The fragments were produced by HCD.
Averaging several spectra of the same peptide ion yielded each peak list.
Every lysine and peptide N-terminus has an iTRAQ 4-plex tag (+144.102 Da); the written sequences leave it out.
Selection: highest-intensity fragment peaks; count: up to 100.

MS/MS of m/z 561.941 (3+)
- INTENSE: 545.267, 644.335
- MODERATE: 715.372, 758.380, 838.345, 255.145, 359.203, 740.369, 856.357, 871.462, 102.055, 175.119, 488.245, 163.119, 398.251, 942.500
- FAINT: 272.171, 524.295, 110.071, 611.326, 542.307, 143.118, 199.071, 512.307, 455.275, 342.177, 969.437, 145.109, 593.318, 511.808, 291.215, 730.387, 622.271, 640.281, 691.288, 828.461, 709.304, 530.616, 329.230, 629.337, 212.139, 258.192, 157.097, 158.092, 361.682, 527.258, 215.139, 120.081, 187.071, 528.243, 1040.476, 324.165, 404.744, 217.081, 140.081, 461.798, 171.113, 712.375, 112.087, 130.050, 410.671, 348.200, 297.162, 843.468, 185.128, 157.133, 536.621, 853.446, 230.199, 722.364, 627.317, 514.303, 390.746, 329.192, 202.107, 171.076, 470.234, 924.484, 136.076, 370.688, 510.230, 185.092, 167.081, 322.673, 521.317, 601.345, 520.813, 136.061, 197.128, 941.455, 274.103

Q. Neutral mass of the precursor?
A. That works out to 1682.801 Da: (m/z − 1.00728) × 3.

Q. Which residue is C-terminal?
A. Residue: arginine (R).

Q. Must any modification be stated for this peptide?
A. Yes. Mods: phosphorylation on S3.

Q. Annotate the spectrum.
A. 175.119 y(1) +R | 272.171 y(2) +P | 359.203 y(3) +S | 488.245 y(4) +E | 545.267 y(5) +G | 644.335 y(6) +V | 322.673 y(6)²⁺ | 715.372 y(7) +A | 828.461 y(8) +L | 258.192 b(1) +L | 329.230 b(2) +A | 640.281 b(5) +S[Phospho]GS | 856.357 b(7) +SE | 969.437 b(8) +L | 1040.476 b(9) +A | 158.092 y(1)-NH3 | 255.145 y(2)-NH3 | 342.177 y(3)-NH3 | 470.234 y(4)-H2O | 527.258 y(5)-H2O | 528.243 y(5)-NH3 | 398.251 b(3)-H3PO4 | 455.275 b(4)-H3PO4 | 542.307 b(5)-H3PO4 | 622.271 b(5)-H2O | 629.337 b(6)-H3PO4 | 709.304 b(6)-H2O | 758.380 b(7)-H3PO4 | 838.345 b(7)-H2O | 871.462 b(8)-H3PO4 | 942.500 b(9)-H3PO4 | 230.199 a(1) | 941.455 a(8) | 143.118 int AV-CO | 157.097 int VG | 157.133 int LA-CO | 167.081 int SP-H2O | 171.113 int AV | 185.092 int SP | 185.128 int LA | 187.071 int GE | 199.071 int SE-H2O | 217.081 int SE | 274.103 int GES | 102.055 imm(E) | 112.087 imm(R-NH3) | 145.109 tag ion

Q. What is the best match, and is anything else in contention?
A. LAS[Phospho]GSSELAVGESPR
Estimated probability: 0.98